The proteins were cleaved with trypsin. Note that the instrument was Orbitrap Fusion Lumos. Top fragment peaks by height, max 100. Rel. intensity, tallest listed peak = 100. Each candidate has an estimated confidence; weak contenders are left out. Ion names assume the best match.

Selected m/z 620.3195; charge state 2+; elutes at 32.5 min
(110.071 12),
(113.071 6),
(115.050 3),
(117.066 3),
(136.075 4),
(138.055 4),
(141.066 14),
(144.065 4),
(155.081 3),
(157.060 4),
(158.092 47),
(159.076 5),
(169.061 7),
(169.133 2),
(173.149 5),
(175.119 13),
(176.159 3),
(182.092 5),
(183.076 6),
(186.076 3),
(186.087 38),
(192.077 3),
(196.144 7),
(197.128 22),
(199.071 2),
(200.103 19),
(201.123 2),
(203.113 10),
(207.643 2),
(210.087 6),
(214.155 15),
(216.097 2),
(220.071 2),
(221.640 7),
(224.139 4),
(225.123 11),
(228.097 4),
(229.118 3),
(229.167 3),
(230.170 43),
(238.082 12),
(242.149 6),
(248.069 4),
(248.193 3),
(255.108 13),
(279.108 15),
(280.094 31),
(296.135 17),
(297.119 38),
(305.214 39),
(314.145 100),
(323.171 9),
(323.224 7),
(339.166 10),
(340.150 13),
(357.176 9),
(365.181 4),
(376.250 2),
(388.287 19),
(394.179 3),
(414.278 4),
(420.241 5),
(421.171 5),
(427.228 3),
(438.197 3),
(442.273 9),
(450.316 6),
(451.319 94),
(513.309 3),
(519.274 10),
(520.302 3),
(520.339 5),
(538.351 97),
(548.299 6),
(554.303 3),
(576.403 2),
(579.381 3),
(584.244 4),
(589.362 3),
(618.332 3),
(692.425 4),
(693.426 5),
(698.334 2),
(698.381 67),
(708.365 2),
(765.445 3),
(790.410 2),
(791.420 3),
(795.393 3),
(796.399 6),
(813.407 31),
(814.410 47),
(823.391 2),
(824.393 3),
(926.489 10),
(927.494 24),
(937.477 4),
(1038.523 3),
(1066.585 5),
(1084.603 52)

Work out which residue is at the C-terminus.
Lysine (K).

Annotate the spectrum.
m/z 451.319: y1 +K(+304.21)
m/z 538.351: y2 +S
m/z 698.381: y3 +C(+57.02)
m/z 813.407: y4 +D
m/z 926.489: y5 +L
m/z 186.087: b2 +NA
m/z 314.145: b3 +Q
m/z 427.228: b4 +L
m/z 520.339: y2-H2O
m/z 795.393: y4-H2O
m/z 169.061: b2-NH3
m/z 296.135: b3-H2O
m/z 297.119: b3-NH3
m/z 158.092: a2
m/z 200.103: AQ internal
m/z 201.123: LD-CO internal
m/z 214.155: QL-CO internal
m/z 229.118: LD internal
m/z 242.149: QL internal
m/z 248.069: C(+57.02)S internal
m/z 357.176: QLD internal
m/z 305.214: whole tag

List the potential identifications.
NAQLDC(+57.02)SK(+304.21) (0.99)

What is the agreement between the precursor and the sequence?
A theoretical m/z of 620.3198 puts the error at -0.4 ppm.

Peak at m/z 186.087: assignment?
Ion b2 is the peak at m/z 186.087: the first 2 residues (NA), charge 1+.

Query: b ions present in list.
b2, b3 and b4.